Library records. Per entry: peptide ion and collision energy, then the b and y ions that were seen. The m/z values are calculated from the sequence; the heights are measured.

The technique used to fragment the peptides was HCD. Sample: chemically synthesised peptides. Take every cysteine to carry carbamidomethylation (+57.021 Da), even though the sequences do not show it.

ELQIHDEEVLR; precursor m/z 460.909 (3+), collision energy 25
175.119 9 y1
194.139 3 y3++
243.134 3 b2
288.203 25 y2
387.271 28 y3
449.225 100 y7++
505.767 93 y8++
516.314 19 y4
569.796 37 y9++
626.338 9 y10++
645.357 7 y5
760.384 25 y6
897.442 7 y7

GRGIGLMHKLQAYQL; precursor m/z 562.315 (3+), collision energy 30
132.102 32 y1
214.130 3 b2
260.160 14 y2
277.674 2 b6++
384.235 5 b4
411.724 9 b8++
441.257 5 b5
475.771 16 b9++
500.782 2 y8++
532.313 20 b10++
554.341 23 b6
596.343 33 b11++
631.861 63 b12++
685.381 25 b7
713.393 100 b13++
777.422 38 b14++
822.440 18 b8
863.499 3 y7
950.535 3 b9
1000.557 3 y8

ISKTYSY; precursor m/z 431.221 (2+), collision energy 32
182.081 55 y1
201.123 11 b2
269.113 39 y2
329.218 2 b3
430.266 5 b4
432.177 8 y3
533.224 9 y4
661.319 27 y5
680.361 4 b6
748.351 100 y6

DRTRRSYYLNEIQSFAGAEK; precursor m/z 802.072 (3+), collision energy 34
147.113 100 y1
272.135 7 b2
276.155 41 y2
343.196 4 b5++
347.193 20 y3
404.214 45 y4
475.251 22 y5
622.320 9 y6
709.352 14 y7
727.860 12 b11++
784.402 20 b12++
816.899 5 y14++
837.410 9 y8
848.432 11 b13++
891.948 5 b14++
935.481 11 b7
950.494 9 y9
965.482 8 b15++
1001.000 7 b16++
1029.511 11 b17++
1098.544 7 b8
1129.551 8 b19++

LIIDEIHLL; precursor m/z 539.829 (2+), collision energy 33
132.102 2 y1
227.175 82 b2
245.186 5 y2
340.259 2 b3
382.245 84 y3
426.745 2 y7++
455.286 1 b4
495.329 15 y4
584.329 4 b5
624.372 16 y5
739.398 57 y6
834.472 14 b7
852.483 100 y7
965.567 12 y8

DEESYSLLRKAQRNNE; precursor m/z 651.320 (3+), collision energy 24
245.077 64 b2
374.119 18 b3
664.873 45 y11++
746.405 36 y12++
789.921 91 y13++
845.929 9 b14++
854.442 100 y14++

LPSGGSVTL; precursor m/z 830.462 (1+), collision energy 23
211.144 5 b2
233.150 2 y2
298.176 3 b3
355.198 4 b4
412.219 8 b5
499.251 21 b6
533.293 8 y6
598.320 100 b7
620.325 8 y7
699.367 56 b8
717.378 35 y8

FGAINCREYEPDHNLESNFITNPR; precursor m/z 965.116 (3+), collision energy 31
175.119 17 y1
205.097 36 b2
272.172 49 y2
276.134 45 b3
386.215 13 y3
487.262 33 y4
600.346 27 y5
620.774 10 b10++
721.363 18 y12++
747.415 22 y6
778.876 9 y13++
795.344 26 b13++
819.393 20 b7
827.403 23 y14++
852.365 48 b14++
861.458 26 y7
908.907 13 b15++
948.490 100 y8
973.429 10 b16++
1073.966 9 b18++
1077.532 88 y9
1111.499 15 b9
1190.616 58 y10
1240.542 74 b10
1254.566 16 b21++
1304.659 44 y11
1452.621 33 b12

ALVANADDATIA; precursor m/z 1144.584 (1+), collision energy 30
185.128 52 b2
284.197 100 b3
355.234 45 b4
469.277 46 b5
540.314 80 b6
655.341 30 b7
770.368 41 b8
841.405 25 b9
942.453 22 b10

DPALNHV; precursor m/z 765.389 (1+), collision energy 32
213.087 12 b2
255.145 80 y2
284.124 41 b3
369.188 51 y3
397.208 17 b4
482.272 20 y4
511.251 25 b5
553.309 9 y5
648.310 30 b6
650.362 100 y6

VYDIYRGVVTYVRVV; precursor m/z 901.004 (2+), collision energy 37
217.155 9 y2
263.139 20 b2
373.256 9 y3
378.166 68 b3
472.324 6 y4
491.250 6 b4
712.425 100 y12++
736.435 14 y6
769.938 9 y13++
792.930 42 b13++
810.414 8 b6
835.504 22 y7
851.470 76 y14++
934.572 11 y8
966.504 11 b8
991.594 57 y9
1065.573 14 b9
1166.620 13 b10
1329.684 22 b11